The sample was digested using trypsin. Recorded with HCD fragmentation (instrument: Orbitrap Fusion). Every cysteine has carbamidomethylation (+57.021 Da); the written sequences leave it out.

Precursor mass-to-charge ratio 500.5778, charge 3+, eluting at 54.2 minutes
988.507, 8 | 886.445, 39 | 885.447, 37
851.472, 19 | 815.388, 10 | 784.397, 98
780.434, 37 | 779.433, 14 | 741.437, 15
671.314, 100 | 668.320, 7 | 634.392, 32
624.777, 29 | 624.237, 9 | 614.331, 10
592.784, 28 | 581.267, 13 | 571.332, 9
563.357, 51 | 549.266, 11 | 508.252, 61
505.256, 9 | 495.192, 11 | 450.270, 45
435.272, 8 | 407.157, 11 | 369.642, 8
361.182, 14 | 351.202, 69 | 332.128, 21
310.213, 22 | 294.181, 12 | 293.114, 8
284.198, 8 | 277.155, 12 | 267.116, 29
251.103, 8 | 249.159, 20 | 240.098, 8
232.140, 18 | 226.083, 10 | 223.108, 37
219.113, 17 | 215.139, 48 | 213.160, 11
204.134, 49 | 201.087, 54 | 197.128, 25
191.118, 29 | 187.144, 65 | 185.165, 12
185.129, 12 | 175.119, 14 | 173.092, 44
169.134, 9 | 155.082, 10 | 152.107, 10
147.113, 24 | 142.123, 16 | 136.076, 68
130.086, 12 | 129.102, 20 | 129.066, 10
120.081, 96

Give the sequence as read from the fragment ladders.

For precursor m/z 500.5778 and charge 3+: neutral mass 1498.712 Da.

y ladder, starting at 19.018 for water plus a proton, read from the C-terminus:
y1 147.113: +128.095 = K
y2 204.134: +57.021 = G
y3 351.202: +147.068 = F
y4 450.270: +99.068 = V
y5 563.357: +113.087 = L/I
y6 634.392: +71.035 = A
Difference between MH+ and the last y ion: 865.33 = an unassigned stretch

Here is the b series, read from the N-terminus and starting from a proton (1.007):
b2 201.087: +200.080 = a gap that fits A + E (order open)
b3 332.128: +131.041 = M
b4 495.192: +163.064 = Y
b5 624.237: +129.045 = E

Joining the ladders at b 624.237 and y 634.392: 242.10 = a gap that fits N + Q (order open)

Partial sequence: [200.080]MYE[242.10]ALVFGK. Any L could be I.

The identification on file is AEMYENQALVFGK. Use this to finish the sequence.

AE accounts for the 200.080 gap (calc. 200.080).
NQ accounts for the 242.10 gap (calc. 242.102).
Peptide mass: 1498.713 Da (calculated).

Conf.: 99%
Peak annotations: 120.08 -> immonium F; 351.20 -> y3; 136.08 -> immonium Y; 201.09 -> b2; 563.36 -> y5; 204.13 -> y2; 450.27 -> y4; 173.09 -> a2; 634.39 -> y6; 147.11 -> y1; 332.13 -> b3; 129.10 -> y1-H2O; 130.09 -> y1-NH3; 495.19 -> b4; 407.16 -> int. YEN; 624.24 -> b5; 988.51 -> y9-NH3; 284.20 -> int. ALV